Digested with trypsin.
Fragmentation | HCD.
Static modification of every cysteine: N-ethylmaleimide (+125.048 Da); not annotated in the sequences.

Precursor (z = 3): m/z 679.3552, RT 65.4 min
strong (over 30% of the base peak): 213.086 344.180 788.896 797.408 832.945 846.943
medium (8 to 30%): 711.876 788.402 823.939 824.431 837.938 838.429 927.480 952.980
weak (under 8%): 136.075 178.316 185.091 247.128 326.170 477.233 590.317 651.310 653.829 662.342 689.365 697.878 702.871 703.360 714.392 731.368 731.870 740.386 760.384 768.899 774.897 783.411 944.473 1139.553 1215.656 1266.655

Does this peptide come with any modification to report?
Modifications to report: none.

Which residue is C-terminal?
Leucine or isoleucine, written L/I.

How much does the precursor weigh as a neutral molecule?
Neutral mass = 3 × (m/z − 1.00728) = 2035.044 Da.

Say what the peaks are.
247.128 y(2) +DL, 344.180 y(3) +P, 927.480 b(8), 1266.655 b(11) +PEI, 662.342 b(12)^2 +G, 711.876 b(13)^2 +V, 740.386 b(14)^2 +G, 768.899 b(15)^2 +G, 797.408 b(16)^2 +G, 846.943 b(17)^2 +V, 952.980 b(19)^2 +PD, 326.170 y(3)-H2O, 653.829 b(12)-NH3^2, 702.871 b(13)-H2O^2, 703.360 b(13)-NH3^2, 731.870 b(14)-NH3^2, 760.384 b(15)-NH3^2, 788.402 b(16)-H2O^2, 788.896 b(16)-NH3^2, 837.938 b(17)-H2O^2, 838.429 b(17)-NH3^2, 944.473 b(19)-NH3^2, 185.091 internal PD-CO, 213.086 internal PD, 136.075 Y immonium

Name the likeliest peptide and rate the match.
1. QSVYGHRVPEIGVGGGVPDL [confident, 99%]

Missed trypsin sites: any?
1; cleavage was missed after R7.

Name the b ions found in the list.
b8, b11, b12, b13, b14, b15, b16, b17 and b19.